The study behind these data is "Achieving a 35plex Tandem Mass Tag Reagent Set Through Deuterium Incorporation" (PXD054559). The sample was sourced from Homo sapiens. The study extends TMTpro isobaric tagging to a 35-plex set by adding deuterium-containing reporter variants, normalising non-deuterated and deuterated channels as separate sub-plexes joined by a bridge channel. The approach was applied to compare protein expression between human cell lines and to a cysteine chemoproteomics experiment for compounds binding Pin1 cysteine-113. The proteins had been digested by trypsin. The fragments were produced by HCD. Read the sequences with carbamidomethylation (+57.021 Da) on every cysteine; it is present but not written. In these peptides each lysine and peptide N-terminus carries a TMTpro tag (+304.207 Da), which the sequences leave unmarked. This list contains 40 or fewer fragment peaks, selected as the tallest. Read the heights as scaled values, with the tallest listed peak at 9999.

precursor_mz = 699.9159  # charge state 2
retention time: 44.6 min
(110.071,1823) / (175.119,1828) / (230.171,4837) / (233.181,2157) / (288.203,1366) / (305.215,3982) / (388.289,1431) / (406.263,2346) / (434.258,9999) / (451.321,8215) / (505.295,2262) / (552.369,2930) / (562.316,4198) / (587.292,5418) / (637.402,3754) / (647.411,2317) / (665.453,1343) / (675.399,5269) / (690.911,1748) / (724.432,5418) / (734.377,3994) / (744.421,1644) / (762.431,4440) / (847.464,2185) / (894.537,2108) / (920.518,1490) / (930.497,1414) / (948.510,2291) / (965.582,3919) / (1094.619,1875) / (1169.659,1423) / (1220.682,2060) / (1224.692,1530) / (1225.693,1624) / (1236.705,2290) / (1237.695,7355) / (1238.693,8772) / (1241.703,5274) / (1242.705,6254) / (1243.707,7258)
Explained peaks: 434.258 (b1), 451.321 (y1), 724.432 (y3), 675.399 (b4), 762.431 (b5), 562.316 (b3), 305.215 (cleaved tag), 965.582 (y6), 637.402 (y2), 406.263 (a1), 948.510 (b6), 505.295 (b2), 894.537 (y5), 690.911 (parent-H2O^2), 744.421 (b5-H2O), 920.518 (a6), 930.497 (b6-H2O)
Peptide call: EAGLSWK
Assignment confidence: 99%
Other contenders: none found
Modifications: only the fixed ones | Explained intensity: 45% | Protein: Eukaryotic translation initiation factor 4 gamma 1 (EIF4G1, Q04637) | Protein positions: 1398-1404 | Taxon: Homo sapiens | Stretches of unproven order: none